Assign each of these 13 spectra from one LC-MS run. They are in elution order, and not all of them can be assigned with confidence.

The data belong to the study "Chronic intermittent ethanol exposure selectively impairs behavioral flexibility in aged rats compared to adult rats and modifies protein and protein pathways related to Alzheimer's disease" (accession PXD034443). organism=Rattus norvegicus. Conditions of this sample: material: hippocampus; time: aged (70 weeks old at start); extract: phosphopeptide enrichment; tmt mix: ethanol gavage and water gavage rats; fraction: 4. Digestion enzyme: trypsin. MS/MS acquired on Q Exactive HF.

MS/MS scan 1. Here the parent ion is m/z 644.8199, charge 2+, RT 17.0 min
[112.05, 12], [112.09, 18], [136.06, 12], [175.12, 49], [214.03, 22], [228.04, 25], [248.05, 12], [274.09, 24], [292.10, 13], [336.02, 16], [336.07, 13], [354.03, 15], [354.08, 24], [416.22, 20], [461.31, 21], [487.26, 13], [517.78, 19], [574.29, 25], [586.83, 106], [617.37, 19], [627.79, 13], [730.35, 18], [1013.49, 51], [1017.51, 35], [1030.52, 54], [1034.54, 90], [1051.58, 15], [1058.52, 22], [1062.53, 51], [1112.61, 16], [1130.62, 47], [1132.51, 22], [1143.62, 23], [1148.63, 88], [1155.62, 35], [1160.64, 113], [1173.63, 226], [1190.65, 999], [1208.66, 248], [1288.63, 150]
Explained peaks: imm R-17 112.09, y(1) 175.12, y(4) 416.22, b(1) 461.31, y(5) 487.26, y(6) 574.29, b(3)-98 617.37, y(8)-98 730.35, parent 1288.63
Match: (tmtpro)-RS(ph)SSAGPSR
Estimated confidence: toss-up, 50%
Alternative assignments: (tmtpro)-RSS(ph)SAGPSR - toss-up, 40%
Too few site-determining ions to place the modification firmly.
Protein: Smoothelin (Smtn, A0A8I6A098)
Precursor neutral mass: 1287.625 Da

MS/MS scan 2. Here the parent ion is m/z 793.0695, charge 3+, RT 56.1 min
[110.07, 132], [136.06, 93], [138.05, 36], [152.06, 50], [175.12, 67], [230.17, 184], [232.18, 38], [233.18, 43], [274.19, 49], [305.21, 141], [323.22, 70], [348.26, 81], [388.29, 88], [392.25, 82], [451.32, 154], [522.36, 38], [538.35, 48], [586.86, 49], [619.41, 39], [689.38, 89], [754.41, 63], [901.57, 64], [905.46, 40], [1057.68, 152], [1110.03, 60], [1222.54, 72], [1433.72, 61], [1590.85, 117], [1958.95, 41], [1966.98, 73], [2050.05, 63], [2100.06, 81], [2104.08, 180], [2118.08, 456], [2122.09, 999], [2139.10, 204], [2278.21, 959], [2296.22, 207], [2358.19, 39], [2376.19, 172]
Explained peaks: whole tag 305.21, b(1) 392.25, y(1) 451.32, y(2) 538.35, y(5)^2+ 586.86, b(4)-98 689.38, b(6)-98 905.46, y(4) 1057.68, b(9)-98 1222.54, y(9) 1590.85
Match: (tmtpro)-SLS(ph)DSESDDSK(tmtpro)SK(tmtpro)
Estimated confidence: likely, 75%
Alternative assignments: (tmtpro)-SLSDS(ph)ESDDSK(tmtpro)SK(tmtpro) - long shot, 10%; another sequence or form - long shot, 15%
Too few site-determining ions to place the modification firmly.
Precursor neutral mass: 2376.187 Da

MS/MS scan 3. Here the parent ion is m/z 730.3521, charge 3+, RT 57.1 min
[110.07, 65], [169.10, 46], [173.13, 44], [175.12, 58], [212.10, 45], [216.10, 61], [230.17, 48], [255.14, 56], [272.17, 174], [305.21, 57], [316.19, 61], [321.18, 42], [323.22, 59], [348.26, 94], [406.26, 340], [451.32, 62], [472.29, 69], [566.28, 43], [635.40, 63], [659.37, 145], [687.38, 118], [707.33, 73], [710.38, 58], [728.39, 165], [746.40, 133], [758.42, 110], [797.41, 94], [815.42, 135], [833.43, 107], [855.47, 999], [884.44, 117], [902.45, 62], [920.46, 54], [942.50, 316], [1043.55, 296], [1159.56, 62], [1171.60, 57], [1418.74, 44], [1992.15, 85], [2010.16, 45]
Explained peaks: internal PA 169.10, y(1) 175.12, internal SQ 216.10, y(2)-17 255.14, y(2) 272.17, whole tag 305.21, b(1) 406.26, y(4) 472.29, b(4)-98 659.37, y(6) 687.38, b(5)-98 746.40, y(7) 758.42, b(6)-98 833.43, y(8) 855.47, b(7)-98 920.46, y(9) 942.50, y(10) 1043.55, y(11) 1171.60
Match: (tmtpro)-TPSS(ph)SSSQTSPASQSLPR
Estimated confidence: long shot, 25%
Alternative assignments: (tmtpro)-TPS(ph)SSSSQTSPASQSLPR - long shot, 25%; (tmtpro)-TPSSS(ph)SSQTSPASQSLPR - long shot, 20%; (tmtpro)-TPSSSS(ph)SQTSPASQSLPR - long shot, 15%
Too few site-determining ions to place the modification firmly.
Protein: APC regulator of WNT signaling pathway 2 (Apc2, A0ABK0LAD0)
Precursor neutral mass: 2188.034 Da

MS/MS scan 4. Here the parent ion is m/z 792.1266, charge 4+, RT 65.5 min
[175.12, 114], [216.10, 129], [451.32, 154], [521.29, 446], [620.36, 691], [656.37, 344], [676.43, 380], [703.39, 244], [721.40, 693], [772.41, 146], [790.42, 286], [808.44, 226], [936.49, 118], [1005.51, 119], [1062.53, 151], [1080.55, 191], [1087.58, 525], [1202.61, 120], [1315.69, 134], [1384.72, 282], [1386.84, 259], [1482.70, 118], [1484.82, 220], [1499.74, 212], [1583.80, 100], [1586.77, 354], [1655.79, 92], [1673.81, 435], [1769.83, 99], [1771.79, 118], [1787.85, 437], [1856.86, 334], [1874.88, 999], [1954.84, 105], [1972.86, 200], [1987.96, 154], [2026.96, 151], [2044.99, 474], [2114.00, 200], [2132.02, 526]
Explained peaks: y(1) 175.12, internal SQ 216.10, b(2) 521.29, b(3) 620.36, y(6) 656.37, b(4)-18 703.39, b(4) 721.40, b(5)-18 790.42, b(5) 808.44, b(6) 936.49, b(7)-18 1005.51, b(8)-18 1062.53, b(8) 1080.55, y(10) 1087.58, y(11) 1202.61, y(12) 1315.69, y(13)-98 1384.72, y(13) 1482.70, y(14)-98 1499.74, y(15)-98 1586.77, y(16)-98 1673.81, y(16) 1771.79, y(17)-98 1787.85, y(18)-98 1874.88, y(18)-18 1954.84, y(18) 1972.86, y(19)-98 1987.96, y(20)-98 2044.99, y(21)-98 2132.02
Match: (tmtpro)-SEVTSQSGLSNSSDS(ph)LDSSTRPPSVTR
Estimated confidence: very likely, 95%
Alternative assignments: none
Mods: a TMTpro tag on the N-terminus and phosphorylation on S15
Chemical formula: C118[13C]7H211N36[15N]2O55P
Protein: Disks large-associated protein 4 (Dlgap4, P97839)
Precursor neutral mass: 3164.477 Da
Order taken from the database: S1-E2, S7-G8, S10-N11, S12-D14, S18-R21, P22-T26

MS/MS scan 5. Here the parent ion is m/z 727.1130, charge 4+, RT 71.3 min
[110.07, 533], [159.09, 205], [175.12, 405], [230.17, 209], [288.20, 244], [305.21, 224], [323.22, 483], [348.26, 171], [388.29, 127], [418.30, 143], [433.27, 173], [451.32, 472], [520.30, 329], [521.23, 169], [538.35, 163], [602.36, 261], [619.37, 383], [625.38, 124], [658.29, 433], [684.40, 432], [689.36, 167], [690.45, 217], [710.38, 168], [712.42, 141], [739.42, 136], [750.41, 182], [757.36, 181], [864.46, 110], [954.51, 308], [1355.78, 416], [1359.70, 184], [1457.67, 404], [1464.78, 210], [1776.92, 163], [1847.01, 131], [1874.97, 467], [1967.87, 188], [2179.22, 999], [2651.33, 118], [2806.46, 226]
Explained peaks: imm H 110.07, imm W 159.09, y(1) 175.12, whole tag 305.21, b(1) 418.30, y(5) 521.23, y(6) 658.29, y(7) 757.36
Match: (tmtpro)-LLK(tmtpro)QESSGENS(ph)TWVHSGSDR
Estimated confidence: long shot, 25%
Alternative assignments: (tmtpro)-LLK(tmtpro)QES(ph)SGENSTWVHSGSDR - long shot, 25%; (tmtpro)-LLK(tmtpro)QESS(ph)GENSTWVHSGSDR - long shot, 25%; (tmtpro)-LLK(tmtpro)QESSGENST(ph)WVHSGSDR - long shot, 15%
Too few site-determining ions to place the modification firmly.
Protein: Corepressor interacting with RBPJ 1 (Cir1, Q5U2T8)
Precursor neutral mass: 2904.423 Da

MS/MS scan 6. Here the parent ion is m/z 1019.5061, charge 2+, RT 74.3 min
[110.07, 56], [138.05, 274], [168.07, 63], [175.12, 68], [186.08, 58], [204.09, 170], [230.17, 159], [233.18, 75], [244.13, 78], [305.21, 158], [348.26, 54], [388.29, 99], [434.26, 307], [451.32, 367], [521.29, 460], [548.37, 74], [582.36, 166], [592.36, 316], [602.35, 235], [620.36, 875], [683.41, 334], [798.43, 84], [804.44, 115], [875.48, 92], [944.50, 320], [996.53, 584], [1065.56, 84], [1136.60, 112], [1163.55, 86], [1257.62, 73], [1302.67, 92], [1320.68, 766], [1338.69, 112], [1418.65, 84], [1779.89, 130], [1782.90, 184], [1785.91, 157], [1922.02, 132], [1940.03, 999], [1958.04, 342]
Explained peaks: whole tag 305.21, b(1) 434.26, y(1) 451.32, b(2) 521.29, y(2) 582.36, a(3) 592.36, b(3)-18 602.35, b(3) 620.36, y(3) 683.41, y(4) 798.43, b(5) 804.44, b(6) 875.48, b(7)-98 944.50, y(6) 996.53, y(7)-98 1065.56, y(8)-98 1136.60, b(10)-98 1257.62, y(10)-98 1320.68, y(10) 1418.65
Match: (tmtpro)-ESVPSAS(ph)PTDTMK(tmtpro)
Estimated confidence: near certain, 99%
Alternative assignments: none
Mods: a TMTpro tag on the N-terminus, phosphorylation on S7 and a TMTpro tag on K13
Chemical formula: C71[13C]14H143N16[15N]4O32PS
Precursor neutral mass: 2036.998 Da
Order taken from the database: P4-S5, P8-T9

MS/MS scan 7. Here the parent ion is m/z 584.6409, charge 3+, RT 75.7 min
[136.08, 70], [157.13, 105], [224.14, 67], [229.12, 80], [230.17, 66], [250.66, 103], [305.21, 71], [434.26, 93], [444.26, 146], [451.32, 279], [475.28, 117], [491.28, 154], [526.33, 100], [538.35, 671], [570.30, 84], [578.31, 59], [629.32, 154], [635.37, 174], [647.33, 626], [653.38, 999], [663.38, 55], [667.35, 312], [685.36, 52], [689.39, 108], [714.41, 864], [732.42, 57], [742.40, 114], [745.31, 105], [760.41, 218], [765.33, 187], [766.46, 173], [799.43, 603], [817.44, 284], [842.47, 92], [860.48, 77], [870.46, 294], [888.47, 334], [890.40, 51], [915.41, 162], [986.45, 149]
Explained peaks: internal ID 229.12, whole tag 305.21, b(1) 434.26, y(1) 451.32, b(2) 491.28, y(2) 538.35, b(3) 578.31, y(3)-18 635.37, b(4)-98 647.33, y(3) 653.38, b(4) 745.31, b(5)-98 760.41, y(4) 766.46, b(6)-98 817.44, b(7)-98 888.47, b(6) 915.41, b(7) 986.45
Match: (tmtpro)-EGSS(ph)IGAIDSK(tmtpro)
Estimated confidence: very likely, 95%
Alternative assignments: none
Mods: a TMTpro tag on the N-terminus, phosphorylation on S4 and a TMTpro tag on K11
Chemical formula: C59[13C]14H125N14[15N]4O28P
Precursor neutral mass: 1750.901 Da
Order taken from the database: I5-G6

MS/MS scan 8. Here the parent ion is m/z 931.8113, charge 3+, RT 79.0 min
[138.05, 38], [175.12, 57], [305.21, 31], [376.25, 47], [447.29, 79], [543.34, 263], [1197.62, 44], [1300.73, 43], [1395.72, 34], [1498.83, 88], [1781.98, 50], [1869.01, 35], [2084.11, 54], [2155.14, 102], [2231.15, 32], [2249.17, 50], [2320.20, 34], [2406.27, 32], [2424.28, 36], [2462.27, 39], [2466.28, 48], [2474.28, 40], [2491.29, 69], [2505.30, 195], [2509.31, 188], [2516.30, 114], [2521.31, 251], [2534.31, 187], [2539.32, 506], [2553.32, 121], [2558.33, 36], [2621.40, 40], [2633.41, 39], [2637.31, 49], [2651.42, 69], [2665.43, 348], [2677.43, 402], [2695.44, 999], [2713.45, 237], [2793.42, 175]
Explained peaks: y(1) 175.12, whole tag 305.21, b(1) 376.25, b(2) 447.29, y(12)-98 1197.62, b(10) 1300.73, y(14)-98 1395.72, b(12) 1498.83, b(15) 1781.98, b(16) 1869.01, b(18) 2084.11, b(19) 2155.14, y(22)-98 2249.17, y(23)-98 2320.20, b(22)-98 2424.28, b(23)-98 2521.31, parent 2793.42
Match: (tmtpro)-AAPPRPGTFTPTPSVSSQALSS(ph)PR
Estimated confidence: toss-up, 55%
Alternative assignments: (tmtpro)-AAPPRPGTFTPTPSVSSQALS(ph)SPR - long shot, 30%; another sequence or form - long shot, 15%
Too few site-determining ions to place the modification firmly.
Protein: Endothelial cell-selective adhesion molecule (Esam, Q6AYD4)
Precursor neutral mass: 2792.412 Da

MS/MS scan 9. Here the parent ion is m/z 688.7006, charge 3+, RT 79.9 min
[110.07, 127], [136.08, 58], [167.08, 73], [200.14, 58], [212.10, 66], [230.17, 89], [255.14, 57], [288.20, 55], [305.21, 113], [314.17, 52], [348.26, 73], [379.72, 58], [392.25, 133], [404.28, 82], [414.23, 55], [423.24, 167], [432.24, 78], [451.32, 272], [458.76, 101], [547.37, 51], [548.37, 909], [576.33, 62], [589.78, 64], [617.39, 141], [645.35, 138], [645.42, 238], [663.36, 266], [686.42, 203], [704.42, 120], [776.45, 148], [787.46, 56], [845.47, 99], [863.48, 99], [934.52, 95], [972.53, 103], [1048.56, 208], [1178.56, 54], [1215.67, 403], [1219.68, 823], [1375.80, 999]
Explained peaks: whole tag 305.21, b(1) 392.25, y(1) 451.32, y(2) 548.37, b(3) 576.33, y(3)-98 617.39, b(4)-18 645.35, b(4) 663.36, y(4)-98 704.42, b(5) 776.45, b(6)-18 845.47, b(6) 863.48, b(7) 934.52, b(8) 1048.56
Match: (tmtpro)-SPSSLSANITSS(ph)PK(tmtpro)
Estimated confidence: very likely, 90%
Alternative assignments: (tmtpro)-SPSSLSANITS(ph)SPK(tmtpro) - long shot, 5%
Too few site-determining ions to place the modification firmly.
Mods: a TMTpro tag on the N-terminus, phosphorylation on S12 and a TMTpro tag on K14
Chemical formula: C73[13C]14H149N18[15N]4O32P
Precursor neutral mass: 2063.080 Da
Order taken from the database: P2-S3, I9-S12

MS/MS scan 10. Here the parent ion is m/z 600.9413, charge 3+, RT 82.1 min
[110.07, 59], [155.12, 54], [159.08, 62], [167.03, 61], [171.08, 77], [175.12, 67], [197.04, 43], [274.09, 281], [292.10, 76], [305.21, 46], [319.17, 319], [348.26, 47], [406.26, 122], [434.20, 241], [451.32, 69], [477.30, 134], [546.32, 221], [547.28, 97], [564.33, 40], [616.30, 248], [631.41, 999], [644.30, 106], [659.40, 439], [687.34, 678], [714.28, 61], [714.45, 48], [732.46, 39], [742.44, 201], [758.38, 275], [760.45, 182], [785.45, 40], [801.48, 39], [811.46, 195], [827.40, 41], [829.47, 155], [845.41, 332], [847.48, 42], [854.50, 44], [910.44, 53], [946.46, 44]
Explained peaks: internal SA 159.08, y(1) 175.12, whole tag 305.21, y(3) 319.17, b(1) 406.26, y(4) 434.20, b(2) 477.30, b(3)-98 546.32, y(5) 547.28, a(3) 616.30, b(3) 644.30, b(4)-98 659.40, y(7)-98 687.34, y(6) 714.28, y(8)-98 758.38, b(5)-98 760.45, y(9)-98 845.41, b(6)-98 847.48, y(10)-98 946.46
Match: (tmtpro)-TAS(ph)LTSAAS(ph)IDGSR
Estimated confidence: near certain, 98%
Alternative assignments: none
Mods: a TMTpro tag on the N-terminus, phosphorylation on S3 and phosphorylation on S9
Chemical formula: C61[13C]7H120N18[15N]2O32P2
Protein: Protein NDRG2 (Ndrg2, Q8VBU2)
Precursor neutral mass: 1799.802 Da
Order taken from the database: L4-A8, G12-S13

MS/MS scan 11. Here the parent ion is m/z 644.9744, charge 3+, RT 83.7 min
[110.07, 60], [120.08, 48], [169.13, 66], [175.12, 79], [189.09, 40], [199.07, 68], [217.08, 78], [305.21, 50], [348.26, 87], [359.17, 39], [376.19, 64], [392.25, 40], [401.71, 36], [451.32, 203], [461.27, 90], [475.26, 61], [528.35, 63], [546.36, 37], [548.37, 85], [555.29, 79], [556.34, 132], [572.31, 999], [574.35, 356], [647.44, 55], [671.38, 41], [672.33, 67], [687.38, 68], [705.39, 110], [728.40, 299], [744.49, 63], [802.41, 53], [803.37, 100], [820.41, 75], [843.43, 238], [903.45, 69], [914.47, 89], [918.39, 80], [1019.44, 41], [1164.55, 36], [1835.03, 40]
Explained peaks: y(1) 175.12, internal DT-28 189.09, internal DT-18 199.07, internal DT 217.08, whole tag 305.21, y(3)-17 359.17, y(3) 376.19, b(1) 392.25, b(2)-98 461.27, y(4) 475.26, y(5)-17 555.29, y(5) 572.31, b(3)-98 574.35, y(6) 671.38, b(3) 672.33, b(4)-98 705.39, y(7) 728.40, b(4) 803.37, b(5)-98 820.41, y(8) 843.43, y(9) 914.47, b(5) 918.39, b(6) 1019.44, b(9)-98 1164.55
Match: (tmtpro)-SS(ph)LMDTADGVPVNSR
Estimated confidence: near certain, 98%
Alternative assignments: none
Mods: a TMTpro tag on the N-terminus and phosphorylation on S2
Chemical formula: C70[13C]7H131N20[15N]2O31PS
Protein: Disco-interacting protein 2 homolog B (Dip2b, A0ABK0M0J6)
Precursor neutral mass: 1931.901 Da
Order taken from the database: S2-L3, N13-S14

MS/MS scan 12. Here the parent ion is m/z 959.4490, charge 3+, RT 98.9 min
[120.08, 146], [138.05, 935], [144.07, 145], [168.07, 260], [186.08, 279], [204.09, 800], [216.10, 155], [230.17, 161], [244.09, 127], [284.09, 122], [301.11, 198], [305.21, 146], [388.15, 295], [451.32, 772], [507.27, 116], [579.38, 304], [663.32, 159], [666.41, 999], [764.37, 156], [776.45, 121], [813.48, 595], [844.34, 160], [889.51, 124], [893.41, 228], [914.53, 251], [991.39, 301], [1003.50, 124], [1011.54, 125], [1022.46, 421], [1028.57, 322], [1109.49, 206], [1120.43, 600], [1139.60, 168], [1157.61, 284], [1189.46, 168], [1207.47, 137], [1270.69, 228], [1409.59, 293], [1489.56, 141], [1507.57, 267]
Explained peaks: imm F 120.08, internal NT 216.10, internal QD 244.09, internal GQD 301.11, whole tag 305.21, internal SGQD 388.15, y(1) 451.32, b(2) 507.27, y(2) 579.38, b(4)-98 663.32, y(3) 666.41, b(5)-98 764.37, y(4) 813.48, b(5)-18 844.34, b(6)-98 893.41, y(5) 914.53, b(6) 991.39, y(6)-17 1011.54, b(7)-98 1022.46, y(6) 1028.57, b(8)-98 1109.49, b(7) 1120.43, y(7)-18 1139.60, y(7) 1157.61, b(8)-18 1189.46, b(8) 1207.47, y(8) 1270.69, b(11)-98 1409.59, b(11)-18 1489.56, b(11) 1507.57
Match: (tmtpro)-SDS(ph)STEESGQDVLENTFSQK(tmtpro)
Estimated confidence: toss-up, 55%
Alternative assignments: (tmtpro)-SDSS(ph)TEESGQDVLENTFSQK(tmtpro) - long shot, 35%; (tmtpro)-SDSST(ph)EESGQDVLENTFSQK(tmtpro) - long shot, 5%
Too few site-determining ions to place the modification firmly.
Protein: Golgin B1 (Golgb1, G3V6A8)
Precursor neutral mass: 2875.325 Da

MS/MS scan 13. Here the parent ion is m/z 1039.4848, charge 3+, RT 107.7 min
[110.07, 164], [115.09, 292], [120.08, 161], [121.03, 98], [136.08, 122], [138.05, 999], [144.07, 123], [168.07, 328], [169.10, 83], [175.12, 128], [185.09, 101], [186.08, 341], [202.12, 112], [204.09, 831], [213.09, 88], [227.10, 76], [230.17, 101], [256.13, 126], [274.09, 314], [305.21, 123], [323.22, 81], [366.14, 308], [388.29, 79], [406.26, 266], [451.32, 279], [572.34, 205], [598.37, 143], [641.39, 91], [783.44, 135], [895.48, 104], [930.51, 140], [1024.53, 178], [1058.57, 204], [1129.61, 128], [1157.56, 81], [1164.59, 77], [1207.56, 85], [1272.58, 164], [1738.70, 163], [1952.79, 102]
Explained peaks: y(1) 175.12, whole tag 305.21, y(12) 1272.58
Match: (tmtpro)-LDLTS(ph)LNEESVMQPEGENADSQAVR
Estimated confidence: long shot, 25%
Alternative assignments: (tmtpro)-LDLT(ph)SLNEESVMQPEGENADSQAVR - long shot, 20%; (tmtpro)-LNFTDEWS(ph)STASSSRGNGSHC(cam)K(tmtpro) - long shot, 15%; (tmtpro)-LDLTSLNEES(ph)VMQPEGENADSQAVR - long shot, 10%; another sequence or form - long shot, 30%
Precursor neutral mass: 3115.433 Da